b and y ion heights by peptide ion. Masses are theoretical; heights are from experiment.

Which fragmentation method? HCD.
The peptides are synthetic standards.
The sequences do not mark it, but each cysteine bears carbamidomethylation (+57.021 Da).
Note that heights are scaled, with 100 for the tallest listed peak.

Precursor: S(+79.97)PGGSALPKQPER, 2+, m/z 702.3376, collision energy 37
175.119	20	y1
265.058	3	b2
322.080	2	b3
377.714	6	y6^2
401.214	22	y3
434.256	2	y7^2
529.273	7	y4
541.801	5	y10^2
570.312	3	y11^2
618.838	13	y12^2
657.368	5	y5
754.421	100	y6
867.505	16	y7
938.542	12	y8
1025.574	8	y9
1082.595	34	y10
1139.617	12	y11

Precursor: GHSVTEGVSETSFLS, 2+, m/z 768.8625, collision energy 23
195.088	7	b2
219.134	82	y2
282.120	4	b3
366.202	16	y3
381.188	11	b4
384.188	4	b8^2
453.234	11	y4
482.236	11	b5
492.225	11	b10^2
542.749	20	b11^2
554.282	14	y5
586.265	23	b12^2
611.278	23	b6
659.799	54	b13^2
668.300	11	b7
683.325	5	y6
716.341	100	b14^2
767.368	86	b8
770.357	25	y7
854.400	11	b9
869.425	4	y8
926.447	4	y9
983.443	27	b10
1055.489	4	y10
1084.491	25	b11
1156.537	4	y11
1171.523	38	b12
1318.591	68	b13

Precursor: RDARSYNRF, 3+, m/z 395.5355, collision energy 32
166.086	9	y1
250.140	14	b4^2
272.135	100	b2
293.656	3	b5^2
300.150	1	y4^2
322.187	4	y2
343.172	12	b3
375.188	12	b6^2
421.717	2	y6^2
432.210	17	b7^2
436.230	22	y3
457.236	97	y7^2
514.749	18	y8^2
599.294	18	y4
686.326	28	y5

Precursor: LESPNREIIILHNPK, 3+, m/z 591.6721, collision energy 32
147.113	13	y1
243.134	42	b2
244.166	19	y2
304.679	3	y5^2
330.166	6	b3
358.208	15	y3
361.221	3	y6^2
413.706	6	b7^2
417.763	2	y7^2
427.219	2	b4
470.248	7	b8^2
495.267	28	y4
526.790	3	b9^2
608.352	32	y5
697.363	11	b6
721.436	30	y6
722.425	43	y12^2
765.941	100	y13^2
826.405	16	b7
830.462	38	y14^2
834.520	12	y7
939.489	25	b8
1052.573	18	b9
1165.658	6	b10

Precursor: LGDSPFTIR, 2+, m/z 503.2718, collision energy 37
171.113	32	b2
175.119	54	y1
286.140	21	b3
288.203	18	y2
317.190	17	y5^2
360.706	1	y6^2
373.172	5	b4
389.251	20	y3
536.319	29	y4
633.372	100	y5
720.404	80	y6
835.431	32	y7
892.452	76	y8

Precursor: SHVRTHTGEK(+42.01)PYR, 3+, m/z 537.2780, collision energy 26
175.119	5	y1
225.098	38	b2
359.691	20	b6^2
410.215	29	b7^2
435.235	23	y3
438.725	5	b8^2
446.730	27	y7^2
503.247	11	b9^2
588.299	26	b10^2
605.341	18	y4
643.834	28	y10^2
693.368	100	y11^2
718.374	29	b6
734.383	5	y5
791.405	40	y6
892.452	14	y7

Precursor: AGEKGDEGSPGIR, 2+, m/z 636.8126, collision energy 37
129.066	7	b2
175.119	15	y1
258.108	4	b3
345.224	2	y3
386.203	1	b4
442.277	21	y4
443.225	4	b5
508.262	31	y10^2
529.309	6	y5
558.252	5	b6
572.783	2	y11^2
586.331	32	y6
601.294	6	y12^2
687.294	2	b7
715.373	41	y7
830.400	19	y8
887.422	100	y9
1015.517	11	y10

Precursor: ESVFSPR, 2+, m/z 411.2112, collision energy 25
175.119	5	y1
217.082	7	b2
253.640	10	y4^2
272.172	28	y2
303.174	6	y5^2
316.150	2	b3
359.204	81	y3
506.272	100	y4
605.341	21	y5
692.373	5	y6

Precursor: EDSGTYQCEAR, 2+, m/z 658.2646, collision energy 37
175.119	32	y1
245.077	21	b2
246.156	54	y2
332.109	2	b3
332.148	1	y5^2
375.199	19	y3
389.130	2	b4
413.679	3	y6^2
535.229	86	y4
536.230	9	y9^2
663.288	91	y5
826.351	100	y6
927.399	30	y7
984.420	36	y8
1071.452	34	y9
1186.479	5	y10

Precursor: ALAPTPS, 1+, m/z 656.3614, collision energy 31
185.128	13	b2
203.103	100	y2
256.166	9	b3
304.150	5	y3
353.218	2	b4
401.203	26	y4
454.266	3	b5
472.240	8	y5

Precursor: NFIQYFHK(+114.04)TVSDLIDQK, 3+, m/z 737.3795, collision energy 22
147.113	2	y1
262.119	41	b2
275.171	13	y2
375.203	30	b3
390.198	5	y3
503.261	7	b4
596.799	3	b8^2
616.366	6	y5
630.843	3	y10^2
647.322	10	b9^2
666.325	4	b5
696.857	19	b10^2
699.373	22	y11^2
731.393	24	y6
740.373	6	b11^2
772.907	13	y12^2
797.886	3	b12^2
818.425	36	y7
854.439	28	y13^2
910.970	9	b14^2
917.494	11	y8
918.468	70	y14^2
950.452	2	b7
968.484	18	b15^2
975.010	100	y15^2
1018.542	6	y9
1032.513	3	b16^2
1048.544	3	y16^2

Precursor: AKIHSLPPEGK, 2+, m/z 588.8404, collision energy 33
147.113	26	y1
200.139	33	b2
204.134	37	y2
313.223	17	b3
374.229	6	b7^2
430.230	19	y4
432.732	43	y8^2
450.282	9	b4
489.274	16	y9^2
527.282	100	y5
537.314	6	b5
553.322	8	y10^2
640.366	13	y6
650.398	24	b6
727.398	36	y7
864.457	30	y8
973.547	13	b9
977.541	11	y9

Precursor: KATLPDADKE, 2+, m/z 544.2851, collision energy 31
148.060	30	y1
200.139	21	b2
276.155	33	y2
301.187	8	b3
337.653	3	y6^2
391.182	15	y3
414.271	45	b4
462.219	26	y4
577.246	5	y5
626.351	20	b6
674.299	100	y6
697.388	9	b7
787.383	14	y7
812.415	42	b8
888.431	39	y8
940.510	8	b9
959.468	38	y9

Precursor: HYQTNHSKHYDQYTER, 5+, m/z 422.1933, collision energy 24
175.119	20	y1
203.108	3	y3^2
284.640	3	y4^2
301.130	9	b2
304.162	79	y2
378.513	3	b9^3
391.172	4	b6^2
405.209	100	y3
429.188	4	b3
434.688	3	b7^2
471.209	27	b11^3
498.736	3	b8^2
513.896	68	b12^3
530.236	1	b4
556.244	1	y8^2
567.265	1	b9^2
568.250	24	b13^3
644.279	7	b5
648.797	5	b10^2
706.311	5	b11^2
770.340	8	b12^2